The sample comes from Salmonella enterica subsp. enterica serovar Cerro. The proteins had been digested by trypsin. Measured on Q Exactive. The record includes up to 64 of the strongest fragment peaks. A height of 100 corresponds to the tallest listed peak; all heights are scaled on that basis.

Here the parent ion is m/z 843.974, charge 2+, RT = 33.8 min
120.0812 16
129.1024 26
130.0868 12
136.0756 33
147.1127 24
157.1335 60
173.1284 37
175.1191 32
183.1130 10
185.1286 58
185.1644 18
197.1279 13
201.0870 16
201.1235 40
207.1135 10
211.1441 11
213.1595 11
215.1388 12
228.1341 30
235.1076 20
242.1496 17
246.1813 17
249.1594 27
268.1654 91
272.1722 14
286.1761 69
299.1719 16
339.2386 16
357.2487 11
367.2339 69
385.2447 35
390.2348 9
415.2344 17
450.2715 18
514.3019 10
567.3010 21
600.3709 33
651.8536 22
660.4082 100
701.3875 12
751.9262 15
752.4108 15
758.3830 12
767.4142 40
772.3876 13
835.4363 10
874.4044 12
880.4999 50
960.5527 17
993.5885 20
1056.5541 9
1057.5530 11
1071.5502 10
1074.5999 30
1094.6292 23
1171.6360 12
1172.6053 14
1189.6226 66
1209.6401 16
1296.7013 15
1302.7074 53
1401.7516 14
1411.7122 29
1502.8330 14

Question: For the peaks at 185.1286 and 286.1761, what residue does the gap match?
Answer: The gap comes to 101.0475. The residue that fits is threonine (T), residue mass 101.0477.

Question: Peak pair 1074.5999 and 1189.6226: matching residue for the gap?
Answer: The match is aspartate (D): gap 115.0227, residue mass 115.0269.

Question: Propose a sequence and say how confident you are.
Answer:
* AITVIDNDGKPLGFVK: 99%

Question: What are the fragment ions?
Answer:
147.11	y1
246.18	y2
450.27	y4
660.41	y6
960.55	y9
1074.60	y10
1189.62	y11
1302.71	y12
651.85	y12++
701.39	y13++
1502.83	y14
185.13	b2
286.18	b3
385.24	b4
129.10	y1-H2O
130.09	y1-NH3
1172.61	y11-NH3
268.17	b3-H2O
367.23	b4-H2O
157.13	a2
357.25	a4
173.13	int TV-CO
183.11	int TV-H2O
185.16	int VI-CO
197.13	int IT-H2O
201.12	int TV
211.14	int PL
213.16	int VI
215.14	int IT
339.24	int KPL
415.23	int PLGF
514.30	int PLGFV
120.08	immonium F

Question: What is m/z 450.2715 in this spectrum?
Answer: m/z 450.2715 = y4; the last 4 residues (GFVK), charge 1+.

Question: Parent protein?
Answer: Osmoprotectant import ATP-binding protein OsmV (osmV, Q8ZPK4, Salmonella typhimurium), residues 287 to 302 (shared; other genes: 3).

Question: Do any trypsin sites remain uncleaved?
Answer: No site was missed.

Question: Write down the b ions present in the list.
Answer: b2, b3 and b4.